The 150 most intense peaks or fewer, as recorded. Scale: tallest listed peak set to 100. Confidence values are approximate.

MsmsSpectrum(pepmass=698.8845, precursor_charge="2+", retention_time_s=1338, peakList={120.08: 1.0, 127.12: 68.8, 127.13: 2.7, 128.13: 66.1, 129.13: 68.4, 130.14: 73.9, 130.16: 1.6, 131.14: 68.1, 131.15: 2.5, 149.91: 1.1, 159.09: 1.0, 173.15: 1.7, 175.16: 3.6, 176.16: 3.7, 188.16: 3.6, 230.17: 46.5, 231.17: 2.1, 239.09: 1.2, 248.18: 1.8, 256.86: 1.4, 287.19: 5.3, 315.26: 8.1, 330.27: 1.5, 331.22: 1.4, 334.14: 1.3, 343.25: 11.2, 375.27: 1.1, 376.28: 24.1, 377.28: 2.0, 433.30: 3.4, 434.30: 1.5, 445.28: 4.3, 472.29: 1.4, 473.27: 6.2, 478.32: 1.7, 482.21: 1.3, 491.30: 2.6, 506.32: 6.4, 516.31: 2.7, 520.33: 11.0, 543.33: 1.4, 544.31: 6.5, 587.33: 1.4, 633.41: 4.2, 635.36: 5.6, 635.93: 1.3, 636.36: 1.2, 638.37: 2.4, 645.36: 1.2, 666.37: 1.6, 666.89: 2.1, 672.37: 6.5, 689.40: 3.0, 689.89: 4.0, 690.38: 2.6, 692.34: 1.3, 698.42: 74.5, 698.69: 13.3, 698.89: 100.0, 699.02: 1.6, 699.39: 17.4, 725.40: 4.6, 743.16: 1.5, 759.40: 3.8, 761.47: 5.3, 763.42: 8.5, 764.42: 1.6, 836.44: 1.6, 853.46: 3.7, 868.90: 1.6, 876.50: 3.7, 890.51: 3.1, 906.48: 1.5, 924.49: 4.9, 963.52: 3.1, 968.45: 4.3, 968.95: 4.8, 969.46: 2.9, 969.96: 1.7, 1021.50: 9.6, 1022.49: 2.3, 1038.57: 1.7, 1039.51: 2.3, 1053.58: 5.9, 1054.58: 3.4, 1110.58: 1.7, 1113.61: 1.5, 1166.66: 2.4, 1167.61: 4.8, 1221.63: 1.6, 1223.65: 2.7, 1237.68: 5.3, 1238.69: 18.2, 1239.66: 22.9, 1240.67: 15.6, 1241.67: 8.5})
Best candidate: (tmt)-GWAQSFDK(tmt), high, 99%
Elemental formula: C59[13C]8H99N13[15N]2O17; Precursor error: -0.6 ppm; Share of listed intensity explained: 53%; Cleavages seen: 7 of 7; Residues whose order the peaks leave open: none
Interpreted peaks: 120.08 -> imm. F, 127.12 -> reporter ion, 127.13 -> reporter ion, 128.13 -> reporter ion, 129.13 -> reporter ion, 130.14 -> reporter ion, 131.14 -> reporter ion, 131.15 -> reporter ion, 159.09 -> imm. W, 230.17 -> whole tag, 231.17 -> whole tag 13C, 287.19 -> b1, 376.28 -> y1, 377.28 -> y1 13C, 445.28 -> a2, 473.27 -> b2, 491.30 -> y2, 516.31 -> a3, 544.31 -> b3, 638.37 -> y3, 672.37 -> b4, 689.89 -> precursor-H2O++, 725.40 -> y4, 759.40 -> b5, 836.44 -> y5-NH3, 853.46 -> y5, 924.49 -> y6, 1021.50 -> b7, 1022.49 -> b7 13C, 1110.58 -> y7
Probable co-eluting peptide: (tmt)-LYEQLSGK(tmt) [z=2] - 433.30 -> y2, 506.32 -> b2, 520.33 -> y3, 633.41 -> y4, 635.36 -> b3, 761.47 -> y5, 763.42 -> b4, 876.50 -> b5, 1053.58 -> y7

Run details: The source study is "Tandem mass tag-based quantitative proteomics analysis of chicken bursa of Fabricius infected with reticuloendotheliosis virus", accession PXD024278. The sample material stems from Gallus gallus. Experimental condition: strain: specific-pathogen-free chicken; material: bursa of Fabricius; fraction: 5. The proteins had been digested by trypsin. Fragmentation: HCD; instrument: Q Exactive Plus.